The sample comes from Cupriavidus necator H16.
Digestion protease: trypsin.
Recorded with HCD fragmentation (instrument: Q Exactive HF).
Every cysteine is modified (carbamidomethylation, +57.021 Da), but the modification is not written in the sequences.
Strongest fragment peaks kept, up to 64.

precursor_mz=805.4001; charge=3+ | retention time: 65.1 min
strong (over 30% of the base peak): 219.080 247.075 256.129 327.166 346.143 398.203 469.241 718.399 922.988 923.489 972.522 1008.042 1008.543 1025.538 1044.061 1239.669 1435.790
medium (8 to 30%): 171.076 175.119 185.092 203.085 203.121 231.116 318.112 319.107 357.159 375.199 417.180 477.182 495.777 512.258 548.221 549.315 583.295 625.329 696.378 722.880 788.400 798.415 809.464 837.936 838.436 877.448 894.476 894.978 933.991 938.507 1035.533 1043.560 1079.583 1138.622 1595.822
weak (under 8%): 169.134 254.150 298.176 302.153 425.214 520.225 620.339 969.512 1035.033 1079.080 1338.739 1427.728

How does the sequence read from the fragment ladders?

In neutral form, the 3+ precursor at m/z 805.4001 has a mass of 2413.178 Da.

The y series is read from the C-terminus and starts from water plus a proton (19.018):
y1 175.119: +156.101 = R
y3 375.199: +200.080 = perhaps A + E (order unknown)
y4 512.258: +137.059 = H
y5 583.295: +71.037 = A
y6 696.378: +113.083 = L/I
y7 809.464: +113.086 = L/I
y8 938.507: +129.043 = E
y9 1025.538: +87.031 = S
y10 1138.622: +113.084 = L/I
y11 1239.669: +101.047 = T
y12 1338.739: +99.070 = V
y13 1435.790: +97.051 = P
y14 1595.822: +160.032 = C(+57.02)
From the last y ion to the whole peptide (MH+): 818.36 = residues left unassigned

In the b series, reading runs from the N-terminus and begins at a proton (1.007):
b2 247.075: +246.068 = perhaps D + M (order unknown)
b3 346.143: +99.068 = V
b4 477.182: +131.039 = M
b5 548.221: +71.039 = A

Given the precursor mass, the b ion at 548.221 and the y ion at 1595.822 break bonds that are 271.15 apart: residues left unassigned

Sequence with mass gaps: [246.068]VMA[271.15]CPVTLSELLAH[200.080]R. I and L are not distinguished.

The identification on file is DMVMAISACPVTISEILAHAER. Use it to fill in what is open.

DM accounts for the 246.068 gap (calc. 246.067).
ISA accounts for the 271.15 gap (calc. 271.153).
AE accounts for the 200.080 gap (calc. 200.080).
Whole peptide: calculated 2413.180 Da, measured 2413.178.

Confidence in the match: 99%
Annotation:
175.119: y1 +R
375.199: y3 +AE
512.258: y4 +H
583.295: y5 +A
696.378: y6 +L
809.464: y7 +I
938.507: y8 +E
1025.538: y9 +S
1138.622: y10 +I
1239.669: y11 +T
620.339: y11 2+
1338.739: y12 +V
1435.790: y13 +P
718.399: y13 2+
1595.822: y14 +C
798.415: y14 2+
877.448: y16 2+ +SA
933.991: y17 2+ +I
969.512: y18 2+ +A
1035.033: y19 2+ +M
247.075: b2 +DM
346.143: b3 +V
477.182: b4 +M
548.221: b5 +A
219.080: a2
520.225: a5
203.085: internal-MA
203.121: internal-MV-CO
231.116: internal-MV
298.176: internal-PVT
302.153: internal-VMA
319.107: internal-SAC
357.159: internal-CPV
1035.533: y19 2+ isotope